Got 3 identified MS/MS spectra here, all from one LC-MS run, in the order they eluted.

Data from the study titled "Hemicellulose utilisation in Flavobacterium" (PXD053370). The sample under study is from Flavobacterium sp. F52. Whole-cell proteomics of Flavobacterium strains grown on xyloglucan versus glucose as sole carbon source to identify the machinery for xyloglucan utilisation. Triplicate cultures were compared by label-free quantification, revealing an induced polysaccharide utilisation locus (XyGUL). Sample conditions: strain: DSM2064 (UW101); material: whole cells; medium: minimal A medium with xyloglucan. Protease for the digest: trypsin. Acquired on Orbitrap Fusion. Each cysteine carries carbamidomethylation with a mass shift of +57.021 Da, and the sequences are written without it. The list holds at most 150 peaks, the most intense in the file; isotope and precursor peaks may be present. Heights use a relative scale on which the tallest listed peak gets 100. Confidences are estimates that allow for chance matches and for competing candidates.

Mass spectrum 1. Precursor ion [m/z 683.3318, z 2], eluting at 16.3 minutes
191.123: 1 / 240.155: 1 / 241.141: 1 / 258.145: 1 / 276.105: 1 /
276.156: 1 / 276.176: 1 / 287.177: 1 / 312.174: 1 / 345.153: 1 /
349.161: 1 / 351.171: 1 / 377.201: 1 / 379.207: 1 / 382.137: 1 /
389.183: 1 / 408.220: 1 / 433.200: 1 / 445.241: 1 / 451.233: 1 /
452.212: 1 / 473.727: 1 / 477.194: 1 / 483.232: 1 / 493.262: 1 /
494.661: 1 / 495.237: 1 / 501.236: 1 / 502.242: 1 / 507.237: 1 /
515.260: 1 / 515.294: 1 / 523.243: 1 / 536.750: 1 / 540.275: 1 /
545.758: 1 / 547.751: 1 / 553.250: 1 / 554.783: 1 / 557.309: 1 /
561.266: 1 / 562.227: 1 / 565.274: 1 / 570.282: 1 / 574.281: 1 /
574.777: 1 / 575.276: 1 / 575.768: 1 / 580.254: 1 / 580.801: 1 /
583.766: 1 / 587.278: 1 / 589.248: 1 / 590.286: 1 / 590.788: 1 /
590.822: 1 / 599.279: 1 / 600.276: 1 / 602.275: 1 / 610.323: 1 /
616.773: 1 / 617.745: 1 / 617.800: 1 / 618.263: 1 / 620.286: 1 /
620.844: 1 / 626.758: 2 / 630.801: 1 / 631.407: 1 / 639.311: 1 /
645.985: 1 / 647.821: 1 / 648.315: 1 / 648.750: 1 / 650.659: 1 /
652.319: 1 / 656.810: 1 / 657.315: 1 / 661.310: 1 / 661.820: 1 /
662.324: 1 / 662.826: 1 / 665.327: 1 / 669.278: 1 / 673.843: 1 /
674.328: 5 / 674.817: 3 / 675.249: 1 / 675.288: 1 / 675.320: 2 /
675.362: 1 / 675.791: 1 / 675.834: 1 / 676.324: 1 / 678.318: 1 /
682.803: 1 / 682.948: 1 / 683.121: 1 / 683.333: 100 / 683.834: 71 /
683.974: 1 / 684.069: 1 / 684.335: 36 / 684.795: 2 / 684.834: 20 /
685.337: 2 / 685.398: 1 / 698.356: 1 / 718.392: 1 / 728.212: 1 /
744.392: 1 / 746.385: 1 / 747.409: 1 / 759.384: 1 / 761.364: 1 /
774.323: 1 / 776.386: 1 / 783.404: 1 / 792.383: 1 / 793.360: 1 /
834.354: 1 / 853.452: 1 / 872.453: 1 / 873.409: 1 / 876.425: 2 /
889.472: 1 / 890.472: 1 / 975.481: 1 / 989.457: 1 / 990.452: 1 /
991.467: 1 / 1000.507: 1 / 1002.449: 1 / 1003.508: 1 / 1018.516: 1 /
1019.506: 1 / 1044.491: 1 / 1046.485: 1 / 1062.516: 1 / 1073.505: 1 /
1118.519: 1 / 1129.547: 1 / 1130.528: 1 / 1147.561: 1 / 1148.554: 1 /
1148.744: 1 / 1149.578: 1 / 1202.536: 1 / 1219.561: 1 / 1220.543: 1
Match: AFEELRENTEK (0.99)
Identified fragments: 258.145 y2-H2O; 276.156 y2; 377.201 y3; 445.241 y7^2; 477.194 b4; 495.237 b8^2; 536.750 b9-H2O^2; 545.758 b9^2; 565.274 y9-H2O^2; 574.281 y9^2; 590.286 b5; 602.275 y5-H2O; 620.286 y5; 639.311 y10-NH3^2; 647.821 y10^2; 674.328 precursor-H2O^2; 674.817 precursor-NH3^2; 675.320 precursor-NH3^2 M+1; 683.333 precursor^2; 683.834 precursor^2 M+1; 684.335 precursor^2 M+2; 684.834 precursor^2 M+3; 718.392 a6; 746.385 b6; 776.386 y6; 872.453 y7-NH3; 889.472 y7; 890.472 y7 M+1; 989.457 b8; 990.452 b8 M+1; 1000.507 y8-H2O; 1018.516 y8; 1073.505 b9-NH3; 1129.547 y9-H2O; 1130.528 y9-NH3; 1147.561 y9; 1202.536 b10-NH3; 1219.561 b10

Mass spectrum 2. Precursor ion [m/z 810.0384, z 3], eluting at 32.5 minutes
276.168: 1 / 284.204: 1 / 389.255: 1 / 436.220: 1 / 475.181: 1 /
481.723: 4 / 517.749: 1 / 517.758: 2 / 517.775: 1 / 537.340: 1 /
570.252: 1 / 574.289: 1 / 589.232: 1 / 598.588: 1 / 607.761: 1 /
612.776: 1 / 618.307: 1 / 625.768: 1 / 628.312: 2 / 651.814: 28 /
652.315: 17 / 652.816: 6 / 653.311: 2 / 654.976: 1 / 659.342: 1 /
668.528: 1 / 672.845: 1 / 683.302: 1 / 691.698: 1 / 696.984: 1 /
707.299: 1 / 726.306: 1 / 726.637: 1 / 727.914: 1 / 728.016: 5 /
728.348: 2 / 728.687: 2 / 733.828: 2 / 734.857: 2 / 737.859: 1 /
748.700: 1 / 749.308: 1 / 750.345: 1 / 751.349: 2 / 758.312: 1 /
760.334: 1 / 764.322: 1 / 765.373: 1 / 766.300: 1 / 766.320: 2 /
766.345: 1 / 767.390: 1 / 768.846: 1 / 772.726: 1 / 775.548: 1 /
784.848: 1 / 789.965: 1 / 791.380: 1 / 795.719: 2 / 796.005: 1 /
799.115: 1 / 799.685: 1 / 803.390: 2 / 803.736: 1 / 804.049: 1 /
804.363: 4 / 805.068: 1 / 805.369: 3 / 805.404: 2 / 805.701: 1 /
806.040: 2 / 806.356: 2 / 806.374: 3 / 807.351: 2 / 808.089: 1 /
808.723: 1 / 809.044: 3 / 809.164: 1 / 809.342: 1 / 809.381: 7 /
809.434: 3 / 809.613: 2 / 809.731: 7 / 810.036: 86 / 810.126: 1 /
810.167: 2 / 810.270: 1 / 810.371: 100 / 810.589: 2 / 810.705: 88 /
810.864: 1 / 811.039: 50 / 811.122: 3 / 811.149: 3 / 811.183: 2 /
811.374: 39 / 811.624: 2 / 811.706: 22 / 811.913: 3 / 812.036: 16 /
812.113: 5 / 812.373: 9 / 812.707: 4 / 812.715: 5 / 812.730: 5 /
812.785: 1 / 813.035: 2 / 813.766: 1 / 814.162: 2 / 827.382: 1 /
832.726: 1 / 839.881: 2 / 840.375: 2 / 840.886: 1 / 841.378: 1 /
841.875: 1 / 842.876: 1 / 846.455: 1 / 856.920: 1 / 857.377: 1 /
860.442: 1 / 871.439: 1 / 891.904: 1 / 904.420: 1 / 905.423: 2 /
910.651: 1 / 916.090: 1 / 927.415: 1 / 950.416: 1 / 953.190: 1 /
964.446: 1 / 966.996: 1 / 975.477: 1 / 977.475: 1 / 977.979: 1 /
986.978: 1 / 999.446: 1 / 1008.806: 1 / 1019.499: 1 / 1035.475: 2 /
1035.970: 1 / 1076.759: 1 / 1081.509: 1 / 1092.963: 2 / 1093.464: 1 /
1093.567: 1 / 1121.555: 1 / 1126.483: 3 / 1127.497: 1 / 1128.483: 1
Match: MDLDFKFNDPKDPNHFYER (0.90)
Identified fragments: 475.181 b4; 481.723 y7^2; 651.814 y10^2; 652.315 y10^2 M+1; 652.816 y10^2 M+2; 728.016 y17^3; 728.348 y17^3 M+1; 728.687 y17^3 M+2; 733.828 b12^2; 750.345 b6; 751.349 y5; 766.345 y12^2; 804.363 precursor-NH3^3; 810.036 precursor^3; 839.881 y13^2; 840.375 y13^2 M+1; 977.475 y15^2; 977.979 y15^2 M+1; 1126.483 b9

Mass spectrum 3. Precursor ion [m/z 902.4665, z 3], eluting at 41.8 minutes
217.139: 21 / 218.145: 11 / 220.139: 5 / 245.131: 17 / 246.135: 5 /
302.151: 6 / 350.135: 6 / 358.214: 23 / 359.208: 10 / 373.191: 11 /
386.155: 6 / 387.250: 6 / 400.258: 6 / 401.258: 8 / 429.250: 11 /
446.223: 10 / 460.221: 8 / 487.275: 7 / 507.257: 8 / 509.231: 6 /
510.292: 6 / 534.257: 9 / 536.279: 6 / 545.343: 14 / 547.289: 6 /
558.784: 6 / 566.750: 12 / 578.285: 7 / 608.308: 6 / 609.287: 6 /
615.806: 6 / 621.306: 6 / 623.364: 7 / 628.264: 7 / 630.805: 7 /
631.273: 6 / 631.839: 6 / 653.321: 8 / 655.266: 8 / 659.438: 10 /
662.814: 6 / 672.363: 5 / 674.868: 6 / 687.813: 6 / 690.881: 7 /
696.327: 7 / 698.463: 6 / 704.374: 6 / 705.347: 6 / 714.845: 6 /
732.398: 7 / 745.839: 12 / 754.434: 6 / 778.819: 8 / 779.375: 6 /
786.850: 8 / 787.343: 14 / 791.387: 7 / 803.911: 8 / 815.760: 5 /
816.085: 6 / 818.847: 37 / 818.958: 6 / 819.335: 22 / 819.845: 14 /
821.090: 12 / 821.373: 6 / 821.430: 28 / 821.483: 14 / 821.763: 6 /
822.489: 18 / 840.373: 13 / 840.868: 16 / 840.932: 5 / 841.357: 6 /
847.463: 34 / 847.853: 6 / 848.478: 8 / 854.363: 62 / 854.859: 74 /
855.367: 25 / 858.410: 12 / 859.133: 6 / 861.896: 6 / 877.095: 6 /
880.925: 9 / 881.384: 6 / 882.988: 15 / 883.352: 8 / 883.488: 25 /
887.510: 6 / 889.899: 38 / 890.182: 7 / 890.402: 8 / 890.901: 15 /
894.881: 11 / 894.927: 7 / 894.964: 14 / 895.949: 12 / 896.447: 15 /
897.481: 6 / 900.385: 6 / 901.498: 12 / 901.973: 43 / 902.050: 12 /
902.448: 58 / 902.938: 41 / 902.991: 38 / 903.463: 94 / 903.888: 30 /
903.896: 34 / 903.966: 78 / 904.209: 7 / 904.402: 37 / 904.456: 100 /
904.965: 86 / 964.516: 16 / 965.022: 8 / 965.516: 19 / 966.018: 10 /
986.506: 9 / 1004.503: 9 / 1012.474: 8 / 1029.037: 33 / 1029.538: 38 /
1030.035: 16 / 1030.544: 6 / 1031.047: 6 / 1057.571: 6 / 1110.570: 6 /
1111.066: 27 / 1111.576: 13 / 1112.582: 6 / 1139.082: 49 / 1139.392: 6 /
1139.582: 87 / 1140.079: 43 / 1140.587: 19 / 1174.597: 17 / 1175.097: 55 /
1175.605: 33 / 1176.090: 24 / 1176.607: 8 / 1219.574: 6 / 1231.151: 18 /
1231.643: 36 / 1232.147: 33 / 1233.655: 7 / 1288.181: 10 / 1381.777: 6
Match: MIIAGYEYAGEKPFTNVYLTGLVR (0.85)
Identified fragments: 217.139 a2; 245.131 b2; 246.135 b2 M+1; 350.135 internal GYE; 358.214 b3; 401.258 a4; 429.250 b4; 460.221 internal PFTN; 545.343 y5; 754.434 y13^2; 818.958 y14^2; 821.483 y7; 847.463 y15^2; 882.988 y16^2; 883.488 y16^2 M+1; 964.516 y17^2; 965.022 y17^2 M+1; 1012.474 b9; 1029.037 y18^2; 1029.538 y18^2 M+1; 1030.035 y18^2 M+2; 1030.544 y18^2 M+3; 1110.570 y19^2; 1139.082 y20^2; 1139.582 y20^2 M+1; 1140.079 y20^2 M+2; 1140.587 y20^2 M+3; 1174.597 y21^2; 1231.151 y22^2; 1231.643 y22^2 M+1; 1232.147 y22^2 M+2